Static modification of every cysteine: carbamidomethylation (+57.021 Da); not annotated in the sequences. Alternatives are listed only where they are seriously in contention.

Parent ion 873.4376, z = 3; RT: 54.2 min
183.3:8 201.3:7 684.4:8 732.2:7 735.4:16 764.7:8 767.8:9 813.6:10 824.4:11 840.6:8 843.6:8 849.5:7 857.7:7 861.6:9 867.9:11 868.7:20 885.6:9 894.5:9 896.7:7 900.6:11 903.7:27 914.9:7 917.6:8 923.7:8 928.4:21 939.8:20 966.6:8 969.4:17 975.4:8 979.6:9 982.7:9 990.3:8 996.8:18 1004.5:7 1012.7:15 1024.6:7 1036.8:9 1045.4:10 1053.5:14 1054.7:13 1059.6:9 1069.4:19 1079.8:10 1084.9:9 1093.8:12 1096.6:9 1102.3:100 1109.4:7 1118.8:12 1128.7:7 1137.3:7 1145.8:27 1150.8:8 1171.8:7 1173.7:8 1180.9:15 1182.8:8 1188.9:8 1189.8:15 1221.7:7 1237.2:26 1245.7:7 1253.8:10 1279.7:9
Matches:
1. LGASSPNDAASNATLMSLPGYRPATR (prob. 0.90)
Elemental formula: C110H180N34O38S
Mass error: -0.3 ppm
Share of listed intensity explained: 35%
Species: Pogona vitticeps
Measured neutral mass: 2617.291 Da
Residues the ladder does not order: L1-A3, D8-A9, A10-S11, T14-L18, P19-G20, Y21-R26
Marked peaks: {"732.2": "y13^2+", "735.4": "y21^3+", "767.8": "y14^2+", "813.6": "b9", "824.4": "y15^2+", "903.7": "y17^2+", "917.6": "y8", "928.4": "b20^2+", "996.8": "y19^2+", "1053.5": "y20^2+", "1102.3": "y21^2+", "1145.8": "y22^2+", "1188.9": "y23^2+"}

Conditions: The analysed material came from Pogona vitticeps. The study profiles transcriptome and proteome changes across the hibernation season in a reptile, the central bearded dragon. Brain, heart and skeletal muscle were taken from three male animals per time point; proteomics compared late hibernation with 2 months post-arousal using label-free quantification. Peptides were produced with trypsin as the protease. The data come from Orbitrap Fusion Lumos. The fragment scans are low resolution (about ±0.5 m/z).